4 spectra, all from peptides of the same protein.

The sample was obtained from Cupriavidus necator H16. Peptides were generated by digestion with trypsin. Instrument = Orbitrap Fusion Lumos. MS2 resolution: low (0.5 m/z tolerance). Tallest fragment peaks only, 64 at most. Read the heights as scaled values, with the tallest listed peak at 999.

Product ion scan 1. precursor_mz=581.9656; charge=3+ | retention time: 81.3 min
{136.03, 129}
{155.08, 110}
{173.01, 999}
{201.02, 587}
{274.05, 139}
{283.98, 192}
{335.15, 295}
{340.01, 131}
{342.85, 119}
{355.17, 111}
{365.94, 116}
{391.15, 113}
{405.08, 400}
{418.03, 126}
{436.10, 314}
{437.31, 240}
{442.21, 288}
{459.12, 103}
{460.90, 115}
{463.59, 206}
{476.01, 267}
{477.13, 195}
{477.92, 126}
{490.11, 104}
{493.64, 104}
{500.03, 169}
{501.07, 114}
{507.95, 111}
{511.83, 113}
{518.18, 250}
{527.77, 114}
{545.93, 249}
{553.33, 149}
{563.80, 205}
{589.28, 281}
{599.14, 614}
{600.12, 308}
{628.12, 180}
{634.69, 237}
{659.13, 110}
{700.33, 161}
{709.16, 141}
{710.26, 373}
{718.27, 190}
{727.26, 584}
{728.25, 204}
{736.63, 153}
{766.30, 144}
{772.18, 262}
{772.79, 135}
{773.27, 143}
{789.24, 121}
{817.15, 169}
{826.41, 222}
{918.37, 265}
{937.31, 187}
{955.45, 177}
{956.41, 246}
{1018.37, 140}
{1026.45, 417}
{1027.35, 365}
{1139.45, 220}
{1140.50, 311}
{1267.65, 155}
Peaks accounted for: y3 +TSK (335.15); y4 +T (436.10); y5 +Y (599.14); y6 +Q (727.26); y7 +V (826.41); y8 +E (955.45); y9 +A (1026.45); y10 +I (1139.45); y11 +K (1267.65); y13^2 +FE (772.79); b2 +AE (201.02); b6 (718.27); b7 +A (789.24); b8 +E (918.37); y6-NH3 (710.26); b4-H2O (459.12); b6-H2O (700.33); a2 (173.01); imm Y (136.03); y5 iso1 (600.12); y6 iso1 (728.25)
Potential peptides:
1) AEFEKIAEVQYTTSK, high, 99%

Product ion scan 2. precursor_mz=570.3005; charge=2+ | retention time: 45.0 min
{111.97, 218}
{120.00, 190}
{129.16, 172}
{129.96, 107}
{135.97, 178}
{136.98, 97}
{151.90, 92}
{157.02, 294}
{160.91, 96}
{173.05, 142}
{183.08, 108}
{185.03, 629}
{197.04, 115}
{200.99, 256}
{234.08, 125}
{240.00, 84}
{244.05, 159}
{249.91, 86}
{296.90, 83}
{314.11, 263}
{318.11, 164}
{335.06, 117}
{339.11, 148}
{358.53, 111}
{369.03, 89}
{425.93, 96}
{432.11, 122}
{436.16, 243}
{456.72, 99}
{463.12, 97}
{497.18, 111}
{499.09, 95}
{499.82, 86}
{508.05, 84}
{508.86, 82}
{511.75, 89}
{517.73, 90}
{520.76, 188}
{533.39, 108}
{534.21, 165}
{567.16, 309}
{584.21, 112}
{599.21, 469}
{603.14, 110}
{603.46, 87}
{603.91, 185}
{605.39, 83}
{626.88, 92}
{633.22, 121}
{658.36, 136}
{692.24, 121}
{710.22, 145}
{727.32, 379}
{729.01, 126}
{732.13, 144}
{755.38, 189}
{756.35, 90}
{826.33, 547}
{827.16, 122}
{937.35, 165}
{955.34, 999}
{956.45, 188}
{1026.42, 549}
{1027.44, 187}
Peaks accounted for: y2 +SK (234.08); y3 +T (335.06); y4 +T (436.16); y5 +Y (599.21); y6 +Q (727.32); y7 +V (826.33); y8 +E (955.34); y9 +A (1026.42); b2 +IA (185.03); b3 +E (314.11); y3-NH3 (318.11); y6-NH3 (710.22); y8-H2O (937.35); a2 (157.02); imm Y (135.97); y7 iso1 (827.16); y8 iso1 (956.45); y9 iso1 (1027.44)
Potential peptides:
1) IAEVQYTTSK, high, 99%

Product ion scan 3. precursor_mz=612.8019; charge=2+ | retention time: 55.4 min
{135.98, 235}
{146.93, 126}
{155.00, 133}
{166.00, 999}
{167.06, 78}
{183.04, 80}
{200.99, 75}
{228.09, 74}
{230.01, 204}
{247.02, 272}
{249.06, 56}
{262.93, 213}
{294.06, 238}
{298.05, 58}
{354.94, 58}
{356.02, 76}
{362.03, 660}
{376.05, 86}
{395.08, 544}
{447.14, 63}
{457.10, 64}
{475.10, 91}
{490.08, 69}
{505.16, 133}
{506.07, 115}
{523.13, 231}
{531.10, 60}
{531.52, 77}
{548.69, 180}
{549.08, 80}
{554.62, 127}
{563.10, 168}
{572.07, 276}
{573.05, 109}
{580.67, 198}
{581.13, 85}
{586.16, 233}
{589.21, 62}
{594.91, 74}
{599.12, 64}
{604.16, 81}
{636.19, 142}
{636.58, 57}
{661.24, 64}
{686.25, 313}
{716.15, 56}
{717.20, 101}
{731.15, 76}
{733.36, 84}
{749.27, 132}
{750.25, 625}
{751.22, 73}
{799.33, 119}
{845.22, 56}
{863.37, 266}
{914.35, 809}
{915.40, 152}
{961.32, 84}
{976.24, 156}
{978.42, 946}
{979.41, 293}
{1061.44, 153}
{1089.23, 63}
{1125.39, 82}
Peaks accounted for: y1 +K (146.93); y2 +M[Oxidation] (294.06); y3 +T (395.08); y4 +Q (523.13); y5 +L (636.19); y6 +N (750.25); y6^2 (376.05); y7 +L (863.37); y8 +D (978.42); y9 +M[Oxidation] (1125.39); y9^2 (563.10); b2 +VM[Oxidation] (247.02); b3 +D (362.03); b4 +L (475.10); b5 +N (589.21); y4-H2O (505.16); y8-NH3 (961.32); b4-H2O (457.10); b5-NH3 (572.07); b8-NH3 (914.35); b9-NH3 (1061.44); a4 (447.14); b5-NH3 iso1 (573.05); y6 iso1 (751.22); b8-NH3 iso1 (915.40); y8 iso1 (979.41)
Potential peptides:
1) VM[Oxidation]DLNLQTM[Oxidation]K, high, 99%

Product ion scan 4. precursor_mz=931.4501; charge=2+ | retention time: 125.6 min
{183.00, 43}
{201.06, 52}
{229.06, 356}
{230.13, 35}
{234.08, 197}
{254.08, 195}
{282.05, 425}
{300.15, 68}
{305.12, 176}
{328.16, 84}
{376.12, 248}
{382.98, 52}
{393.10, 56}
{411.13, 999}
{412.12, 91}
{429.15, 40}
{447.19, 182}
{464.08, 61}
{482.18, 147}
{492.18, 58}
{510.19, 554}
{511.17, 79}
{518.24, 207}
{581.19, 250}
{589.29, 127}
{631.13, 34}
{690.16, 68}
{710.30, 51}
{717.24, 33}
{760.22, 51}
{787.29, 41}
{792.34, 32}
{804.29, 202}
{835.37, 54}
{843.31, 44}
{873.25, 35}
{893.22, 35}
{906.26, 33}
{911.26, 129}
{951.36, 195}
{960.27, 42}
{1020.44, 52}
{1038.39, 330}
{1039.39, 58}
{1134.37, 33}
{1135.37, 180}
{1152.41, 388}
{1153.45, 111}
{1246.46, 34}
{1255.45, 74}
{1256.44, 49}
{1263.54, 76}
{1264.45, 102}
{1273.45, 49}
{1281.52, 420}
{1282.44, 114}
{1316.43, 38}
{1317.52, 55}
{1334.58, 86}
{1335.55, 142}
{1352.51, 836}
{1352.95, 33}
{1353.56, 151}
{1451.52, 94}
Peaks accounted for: y2 +SK (234.08); y3 +A (305.12); y4 +A (376.12); y5 +A (447.19); y6 +A (518.24); y7 +A (589.29); y8 +T (690.16); y9 +N (804.29); y10 +F (951.36); y11 +S (1038.39); y12 +N (1152.41); y13 +E (1281.52); y14 +A (1352.51); y15 +V (1451.52); b2 +[Gln->pyro-Glu]-QA (183.00); b3 +V (282.05); b4 +E (411.13); b5 +V (510.19); b6 +A (581.19); b7 +E (710.30); b9 +NS (911.26); b12 +FNT (1273.45); y5-H2O (429.15); y9-NH3 (787.29); y11-H2O (1020.44); y12-H2O (1134.37); y12-NH3 (1135.37); y13-H2O (1263.54); y13-NH3 (1264.45); y14-H2O (1334.58); y14-NH3 (1335.55); y15-H2O^2 (717.24); b4-H2O (393.10); b5-H2O (492.18); b9-H2O (893.22); b12-H2O (1255.45); a3 (254.08); a5 (482.18); a13 (1316.43); b4 iso1 (412.12); b5 iso1 (511.17); y11 iso1 (1039.39); y12 iso1 (1153.45); y13 iso1 (1282.44)
Potential peptides:
1) [Gln->pyro-Glu]-QAVEVAENSFNTAAAAASK, high, 99%

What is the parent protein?
Phasin (phaP2, Q7WXD2).

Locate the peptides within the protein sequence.
VMDLNLQTMK (34-43), AEFEKIAEVQYTTSK (96-110), IAEVQYTTSK (101-110), QAVEVAENSFNTAAAAASK (155-173).

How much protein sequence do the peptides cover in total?
They cover 44 of 188 residues (23%).